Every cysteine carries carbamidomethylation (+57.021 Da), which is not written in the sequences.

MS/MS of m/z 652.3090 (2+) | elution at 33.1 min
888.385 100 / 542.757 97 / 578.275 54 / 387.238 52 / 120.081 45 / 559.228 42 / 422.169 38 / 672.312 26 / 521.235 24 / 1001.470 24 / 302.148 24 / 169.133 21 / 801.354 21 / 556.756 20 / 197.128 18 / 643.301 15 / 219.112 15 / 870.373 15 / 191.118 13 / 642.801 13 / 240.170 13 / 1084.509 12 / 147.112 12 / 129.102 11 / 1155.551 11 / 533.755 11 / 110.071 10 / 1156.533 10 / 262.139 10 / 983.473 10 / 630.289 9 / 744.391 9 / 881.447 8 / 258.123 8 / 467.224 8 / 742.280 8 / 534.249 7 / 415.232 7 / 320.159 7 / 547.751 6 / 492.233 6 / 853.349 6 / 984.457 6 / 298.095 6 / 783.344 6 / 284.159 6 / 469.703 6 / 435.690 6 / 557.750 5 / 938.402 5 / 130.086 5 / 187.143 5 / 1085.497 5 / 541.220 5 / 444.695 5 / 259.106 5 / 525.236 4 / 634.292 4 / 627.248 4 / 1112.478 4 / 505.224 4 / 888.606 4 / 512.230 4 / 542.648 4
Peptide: KYYDAK(carb)TEDK - 25%; or K(carb)YYDAKTEDK - 10%
These differ only in where the modification sits.
Neutral mass: 1302.603 Da
Matched peaks, assuming the first: parent-H2O++ = 643.301; y1+ = 147.112; y1-H2O+ = 129.102; y2+ = 262.139; y4+ = 492.233; y1-NH3+ = 130.086

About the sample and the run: This one is from Homo sapiens. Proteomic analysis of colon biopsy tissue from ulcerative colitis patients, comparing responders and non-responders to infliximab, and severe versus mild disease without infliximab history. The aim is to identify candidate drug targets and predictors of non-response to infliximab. Sample conditions: material: colon biopsy tissue; clinical group: severe ulcerative colitis; treatment: none (no infliximab history). The protease here was trypsin. The instrument in this experiment was Orbitrap Exploris 480; ions were fragmented by HCD.